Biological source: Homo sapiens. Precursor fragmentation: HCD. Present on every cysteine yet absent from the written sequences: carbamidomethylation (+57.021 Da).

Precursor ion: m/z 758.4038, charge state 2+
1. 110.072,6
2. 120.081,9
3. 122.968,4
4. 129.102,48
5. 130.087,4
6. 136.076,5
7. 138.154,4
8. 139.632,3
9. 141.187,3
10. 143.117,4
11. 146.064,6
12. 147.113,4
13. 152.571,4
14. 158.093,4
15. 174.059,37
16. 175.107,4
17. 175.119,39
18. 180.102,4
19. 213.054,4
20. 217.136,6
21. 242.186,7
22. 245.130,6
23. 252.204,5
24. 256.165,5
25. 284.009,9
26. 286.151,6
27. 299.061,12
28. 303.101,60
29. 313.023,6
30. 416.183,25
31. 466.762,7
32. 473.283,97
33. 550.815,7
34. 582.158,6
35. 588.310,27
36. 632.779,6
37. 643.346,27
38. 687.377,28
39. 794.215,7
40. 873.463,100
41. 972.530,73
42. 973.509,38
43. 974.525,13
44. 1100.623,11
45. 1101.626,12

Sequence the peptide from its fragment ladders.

The precursor is at m/z 758.4038, its charge is 2+, and its neutral mass is 1514.793 Da.

y ions: C-terminus first, starting mass water plus a proton (19.018):
y1 175.119: +156.101 = R
y? 473.283: +298.164 = a stretch of undetermined residues
y? 588.310: +115.027 = D
y? 687.377: +99.067 = V
y? 873.463: +186.086 = W
y? 972.530: +99.067 = V
y? 1100.623: +128.093 = K
From the final y ion to the full peptide (MH+): 415.18 = a stretch of undetermined residues

Here is the b series, read from the N-terminus and starting from a proton (1.007):
b1 174.059: +173.052 = M with the terminal +42.01
b2 303.101: +129.042 = E
b3 416.183: +113.082 = L/I
b5 643.346: +227.163 = maybe K + V; order not shown

Partial sequence: [+42.0106]-MELKVWVD<gap 298.164>R. Mass does not tell L from I, so L stands for either.

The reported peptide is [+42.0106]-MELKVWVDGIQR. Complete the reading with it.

298.164: GIQ, 298.164 by calculation
Calculated mass 1514.792 Da; observed 1514.793 Da.

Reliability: near certain
Fragment annotation:
ion	m/z
y1	175.119
y4	473.283
y5	588.310
y6	687.377
y7	873.463
y8	972.530
y9	1100.623
y9²⁺	550.815
b1	174.059
b2	303.101
b3	416.183
b5	643.346
y1-NH3	158.093
y2-NH3	286.151
a1	146.064
internal-LK	242.186
y9+i	1101.626